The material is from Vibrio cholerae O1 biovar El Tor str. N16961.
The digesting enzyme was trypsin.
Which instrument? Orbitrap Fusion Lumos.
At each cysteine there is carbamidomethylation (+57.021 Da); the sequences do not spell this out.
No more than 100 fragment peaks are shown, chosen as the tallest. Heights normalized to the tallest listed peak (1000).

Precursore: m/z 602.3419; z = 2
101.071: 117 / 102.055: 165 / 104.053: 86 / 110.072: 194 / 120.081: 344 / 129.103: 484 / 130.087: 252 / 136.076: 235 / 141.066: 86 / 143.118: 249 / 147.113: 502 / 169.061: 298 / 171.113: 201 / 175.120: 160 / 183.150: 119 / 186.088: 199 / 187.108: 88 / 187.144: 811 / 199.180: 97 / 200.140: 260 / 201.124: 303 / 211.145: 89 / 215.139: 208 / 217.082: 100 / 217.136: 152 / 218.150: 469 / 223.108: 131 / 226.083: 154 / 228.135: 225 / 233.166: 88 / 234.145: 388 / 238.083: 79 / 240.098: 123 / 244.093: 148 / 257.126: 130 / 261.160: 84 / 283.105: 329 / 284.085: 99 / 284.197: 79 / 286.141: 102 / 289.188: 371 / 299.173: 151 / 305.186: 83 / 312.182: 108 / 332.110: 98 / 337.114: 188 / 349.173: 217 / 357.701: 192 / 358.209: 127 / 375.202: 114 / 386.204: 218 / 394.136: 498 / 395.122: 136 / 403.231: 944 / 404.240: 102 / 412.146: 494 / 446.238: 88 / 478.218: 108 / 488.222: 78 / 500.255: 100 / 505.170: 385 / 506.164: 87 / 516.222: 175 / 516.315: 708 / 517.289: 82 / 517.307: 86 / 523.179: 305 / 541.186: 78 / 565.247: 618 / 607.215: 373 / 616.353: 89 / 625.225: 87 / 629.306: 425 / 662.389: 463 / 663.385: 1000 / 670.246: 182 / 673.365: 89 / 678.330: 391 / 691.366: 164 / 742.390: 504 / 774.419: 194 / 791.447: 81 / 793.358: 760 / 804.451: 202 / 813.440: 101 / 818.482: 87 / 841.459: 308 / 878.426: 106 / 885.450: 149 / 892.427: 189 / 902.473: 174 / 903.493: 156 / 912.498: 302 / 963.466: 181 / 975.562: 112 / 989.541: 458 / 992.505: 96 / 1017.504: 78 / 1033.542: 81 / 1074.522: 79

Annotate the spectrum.
147.11  y1
234.15  y2
305.19  y3
662.39  y6
818.48  y8
989.54  y10
215.14  b2
386.20  b4
129.10  y1-H2O
130.09  y1-NH3
187.14  a2
358.21  a4
120.08  immonium F

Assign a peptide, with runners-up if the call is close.
TIGNGVPFLASK
Match confidence: 0.99
Likely also present: SYQHLLVAVDLSEDSK, charge 3, m/z 601.97; its peaks: y3 349.17, y4 478.22, b4 516.22, y5 565.25, b5 629.31, y6 678.33, b6 742.39, y7 793.36, b7 841.46, y8 892.43, b8 912.50, y9 963.47